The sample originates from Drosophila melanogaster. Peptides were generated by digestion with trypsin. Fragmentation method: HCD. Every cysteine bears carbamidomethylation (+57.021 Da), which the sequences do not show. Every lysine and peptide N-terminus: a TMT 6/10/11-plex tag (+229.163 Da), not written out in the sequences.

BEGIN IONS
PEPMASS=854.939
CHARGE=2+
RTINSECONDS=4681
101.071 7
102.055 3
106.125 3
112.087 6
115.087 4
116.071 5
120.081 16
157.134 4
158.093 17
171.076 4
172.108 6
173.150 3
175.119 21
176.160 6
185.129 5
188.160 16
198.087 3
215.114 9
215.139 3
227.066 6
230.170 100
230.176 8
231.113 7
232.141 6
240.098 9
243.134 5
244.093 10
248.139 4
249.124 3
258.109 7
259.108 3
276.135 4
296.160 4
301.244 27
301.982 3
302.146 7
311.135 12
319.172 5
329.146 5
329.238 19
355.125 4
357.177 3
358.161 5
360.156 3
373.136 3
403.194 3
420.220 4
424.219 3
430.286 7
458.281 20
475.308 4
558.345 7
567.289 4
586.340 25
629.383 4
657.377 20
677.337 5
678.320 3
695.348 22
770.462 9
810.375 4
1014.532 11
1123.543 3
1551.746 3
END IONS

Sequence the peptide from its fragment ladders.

With m/z 854.939 and charge 2+, the precursor has a neutral mass of 1707.863 Da.

For the y series, read from the C-terminus and start from water plus a proton (19.018):
y1 175.119: +156.101 = R
y2 232.141: +57.022 = G
y3 319.172: +87.031 = S
y4 420.220: +101.048 = T
y5 567.289: +147.069 = F
y6 695.348: +128.059 = Q
y7 810.375: +115.027 = D
y ion 1123.543: +313.168 = a stretch that the mass alone does not identify
Gap from the last y ion to MH+: 585.33 = a stretch that the mass alone does not identify

b fragments, read from the N-terminus, starting with one proton (1.007):
b1 329.238: +328.231 = V with the terminal +229.16
b2 458.281: +129.043 = E
b3 586.340: +128.059 = Q
b4 657.377: +71.037 = A
b5 770.462: +113.085 = L/I
b7 1014.532: +244.070 = tentatively D + E, or M(+15.99) + P, order unknown

Given the precursor mass, the b ion at 770.462 and the y ion at 810.375 break bonds that are 129.04 apart: E

matched_peptide = VEQALEDQFTSGR; calculated_mass = 1707.863 Da. The masses do not tell L from I, so that choice is not read from the ladders.

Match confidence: firm, 99%
Fragment annotation: 101.07 imm(Q), 102.06 imm(E), 112.09 imm(R-NH3), 120.08 imm(F), 157.13 internal AL-CO, 158.09 y1-NH3, 175.12 y1, 185.13 internal AL, 215.11 y2-NH3, 215.14 internal LE-CO, 230.17 cleaved tag, 231.11 internal FT-H2O, 232.14 y2, 240.10 internal EQ-H2O, 243.13 internal LE, 244.09 internal DQ, 248.14 internal QF-CO, 249.12 internal FT, 258.11 internal EQ, 276.14 internal QF, 301.24 a1, 302.15 y3-NH3, 311.14 internal EQA-H2O, 319.17 y3, 329.15 internal EQA, 329.24 b1, 355.13 internal EDQ-H2O, 358.16 internal LED, 373.14 internal EDQ, 403.19 y4-NH3, 420.22 y4, 430.29 a2, 458.28 b2, 558.35 a3, 567.29 y5, 586.34 b3, 629.38 a4, 657.38 b4, 677.34 y6-H2O, 678.32 y6-NH3, 695.35 y6, 770.46 b5, 810.38 y7, 1014.53 b7, 1123.54 y10